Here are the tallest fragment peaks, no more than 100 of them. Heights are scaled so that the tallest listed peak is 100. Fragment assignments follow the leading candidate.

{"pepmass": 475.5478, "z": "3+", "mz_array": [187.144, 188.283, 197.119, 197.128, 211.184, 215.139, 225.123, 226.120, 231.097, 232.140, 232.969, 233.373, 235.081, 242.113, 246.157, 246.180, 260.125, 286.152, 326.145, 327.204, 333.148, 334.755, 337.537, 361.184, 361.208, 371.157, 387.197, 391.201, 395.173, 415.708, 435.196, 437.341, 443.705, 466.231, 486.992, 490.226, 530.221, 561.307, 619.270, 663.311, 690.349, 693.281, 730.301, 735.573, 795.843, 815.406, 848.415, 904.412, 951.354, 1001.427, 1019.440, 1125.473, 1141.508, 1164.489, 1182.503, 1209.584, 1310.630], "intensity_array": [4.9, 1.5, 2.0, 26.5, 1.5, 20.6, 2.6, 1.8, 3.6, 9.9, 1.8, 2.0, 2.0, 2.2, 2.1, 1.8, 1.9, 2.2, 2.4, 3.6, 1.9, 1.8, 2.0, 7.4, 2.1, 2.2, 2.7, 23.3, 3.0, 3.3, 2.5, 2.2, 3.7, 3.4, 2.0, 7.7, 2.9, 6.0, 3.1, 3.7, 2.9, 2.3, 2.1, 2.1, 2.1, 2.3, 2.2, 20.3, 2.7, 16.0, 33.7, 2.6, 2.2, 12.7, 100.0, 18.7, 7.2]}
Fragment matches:
232.140,y2 +GR
361.184,y3 +E
490.226,y4 +E
619.270,y5 +E
904.412,y7 +RE
1019.440,y8 +D
1182.503,y9 +Y
730.301,y6-H2O
443.705,y7-H2O++
1001.427,y8-H2O
1164.489,y9-H2O
225.123,b2-H2O
395.173,b6-NH3++
215.139,a2
286.152,int(RE)
435.196,int(YDR)
530.221,int(DREE)
Peptide candidates:
1. EIYDREEEEGR (99%)
Theoretical neutral mass: 1423.6216 Da | Precursor error: +0.0 ppm | Explained intensity: 60% | Bonds covered: 7 of 10 | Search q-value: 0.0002 | Protein: Dicarboxylic amino acid permease (DIP5, P53388) | Location: 569-579 | Order taken from the database: E1-I2, R5-E6, G10-R11

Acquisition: The sample under study is from Saccharomyces cerevisiae. Conditions of this sample: material: affinity pull-down eluate. The proteins had been digested by trypsin. Instrument for these spectra: Orbitrap Fusion Lumos. Fragment peaks have been charge-reduced to 1+ wherever their charge could be determined.